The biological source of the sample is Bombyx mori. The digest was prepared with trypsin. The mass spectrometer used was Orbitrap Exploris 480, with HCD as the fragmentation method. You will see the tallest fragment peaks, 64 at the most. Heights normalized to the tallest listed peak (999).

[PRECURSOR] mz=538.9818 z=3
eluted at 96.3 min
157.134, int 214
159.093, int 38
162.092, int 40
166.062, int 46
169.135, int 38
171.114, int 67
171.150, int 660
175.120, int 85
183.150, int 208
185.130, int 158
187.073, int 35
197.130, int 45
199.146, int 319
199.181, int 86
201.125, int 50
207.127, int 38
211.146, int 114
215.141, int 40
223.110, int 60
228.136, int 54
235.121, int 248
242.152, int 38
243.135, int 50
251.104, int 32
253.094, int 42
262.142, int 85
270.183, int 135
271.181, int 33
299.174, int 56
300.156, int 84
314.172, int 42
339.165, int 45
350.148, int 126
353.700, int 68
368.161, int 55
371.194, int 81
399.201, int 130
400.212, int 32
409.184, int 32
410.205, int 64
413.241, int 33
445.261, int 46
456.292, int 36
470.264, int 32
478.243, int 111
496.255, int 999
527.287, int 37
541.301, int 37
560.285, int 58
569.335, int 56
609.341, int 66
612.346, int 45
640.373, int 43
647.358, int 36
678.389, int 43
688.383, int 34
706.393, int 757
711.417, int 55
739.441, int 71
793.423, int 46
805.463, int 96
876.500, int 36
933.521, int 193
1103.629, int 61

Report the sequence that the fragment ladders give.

The neutral mass of the precursor (m/z 538.9818, 3+) is 1613.924 Da.

In the y series, reading runs from the C-terminus and begins at water plus a proton (19.018):
y2 262.142: +243.124 = tentatively D + K, or R + S, order unknown
y3 399.201: +137.059 = H
y4 496.255: +97.054 = P
y5 609.341: +113.086 = L/I
y6 706.393: +97.052 = P
y7 805.463: +99.070 = V
y8 876.500: +71.037 = A
y9 933.521: +57.021 = G
y11 1103.629: +170.108 = tentatively A + V, or G + L/I, order unknown
How far from the last y ion to MH+? 511.30 = an unread stretch

b ladder from the N-terminus, baseline proton = 1.007:
b2 199.146: +198.139 = a mass that would fit V + V
b3 270.183: +71.037 = A
b 569.335: +299.152 = tentatively L/I + W, order unknown
b 739.441: +170.106 = tentatively A + V, or G + L/I, order unknown

Given the precursor mass, the b ion at 270.183 and the y ion at 1103.629 break bonds that are 242.13 apart: tentatively E + L/I, or K + N, order unknown
Given the precursor mass, the b ion at 569.335 and the y ion at 1103.629 break bonds that are 57.03 apart: G
Given the precursor mass, the b ion at 569.335 and the y ion at 933.521 break bonds that are 113.08 apart: L/I

Partial sequence: [gap 198.139]A[gap 242.13]GLGAVPLPH[gap 243.124]. L = Leu or Ile.

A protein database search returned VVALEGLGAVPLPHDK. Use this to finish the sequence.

198.139 Da is VV, whose residues add up to 198.137.
242.13 Da is LE, whose residues add up to 242.127.
243.124 Da is DK, whose residues add up to 243.122.
Calculated mass 1613.914 Da; observed 1613.924 Da.

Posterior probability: 0.99
Annotation:
internal AL-28 157.13
internal VP-28 169.14
internal VA 171.11
a2 171.15
internal PL-28 183.15
internal AL 185.13
internal EG 187.07
internal VP 197.13
b2 199.15
internal PH-28 207.13
internal PL 211.15
internal LE-28 215.14
internal GLG 228.14
internal PH 235.12
internal LGA 242.15
internal LE 243.14
internal HD 253.09
y2 262.14
b3 270.18
internal GLGA 299.17
internal LEG 300.16
internal ALE 314.17
internal PHD 350.15
y6(2+) 353.70
internal ALEG 371.19
y3 399.20
internal VALE 413.24
internal PLPH 445.26
y4-18 478.24
y4 496.26
internal PLPHD 560.29
b6 569.34
y5 609.34
y6-18 688.38
y6 706.39
b8 739.44
y7 805.46
y8 876.50
y9 933.52
y11 1103.63